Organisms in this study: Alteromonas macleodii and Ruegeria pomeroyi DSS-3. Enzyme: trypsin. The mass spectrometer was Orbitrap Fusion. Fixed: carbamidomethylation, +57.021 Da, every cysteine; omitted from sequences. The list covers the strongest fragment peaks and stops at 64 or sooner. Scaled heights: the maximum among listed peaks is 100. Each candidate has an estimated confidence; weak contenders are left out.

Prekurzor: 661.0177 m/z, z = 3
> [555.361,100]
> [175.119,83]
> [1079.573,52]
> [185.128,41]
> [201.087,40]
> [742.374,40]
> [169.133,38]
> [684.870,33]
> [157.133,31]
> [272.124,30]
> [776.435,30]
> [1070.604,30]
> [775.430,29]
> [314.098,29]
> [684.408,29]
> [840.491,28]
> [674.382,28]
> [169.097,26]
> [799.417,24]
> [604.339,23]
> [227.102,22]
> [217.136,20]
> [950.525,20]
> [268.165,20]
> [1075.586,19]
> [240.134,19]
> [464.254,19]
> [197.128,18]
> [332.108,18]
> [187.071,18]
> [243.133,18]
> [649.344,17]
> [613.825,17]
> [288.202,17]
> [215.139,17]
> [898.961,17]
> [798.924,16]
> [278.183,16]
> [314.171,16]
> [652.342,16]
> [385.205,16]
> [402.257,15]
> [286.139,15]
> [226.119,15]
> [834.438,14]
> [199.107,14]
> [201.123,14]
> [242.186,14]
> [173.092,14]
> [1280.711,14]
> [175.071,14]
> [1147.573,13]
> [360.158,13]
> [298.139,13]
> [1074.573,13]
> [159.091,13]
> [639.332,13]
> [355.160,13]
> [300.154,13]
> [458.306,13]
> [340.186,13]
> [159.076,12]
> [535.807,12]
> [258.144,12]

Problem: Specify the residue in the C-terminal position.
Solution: The residue is arginine (R).

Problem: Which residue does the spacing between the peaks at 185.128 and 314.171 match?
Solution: The peaks are 129.043 apart, matching glutamate (E) with residue mass 129.043.

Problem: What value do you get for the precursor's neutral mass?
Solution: The neutral mass is 1980.031 Da, from (m/z − 1.00728) × 3.

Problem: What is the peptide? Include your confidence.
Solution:
  LAEAIDAAGIEPELADARR (99%)

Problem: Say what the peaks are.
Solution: 157.133: a2, 175.119: y1, 185.128: b2, 272.124: internal AEA, 300.154: internal AID, 314.171: b3, 340.186: internal IEP, 385.205: b4, 402.257: y3, 464.254: y8++, 613.825: y11++, 649.344: y12++, 684.870: y13++, 742.374: y14++, 798.924: y15++, 834.438: y16++, 898.961: y17++
Probably co-isolated: DSEIEKPELTGVEPAVLR, 3+, precursor 661.35. Ions: 288.202: y2, 332.108: b3, 458.306: y4, 555.361: y5, 684.408: y6, 840.491: y8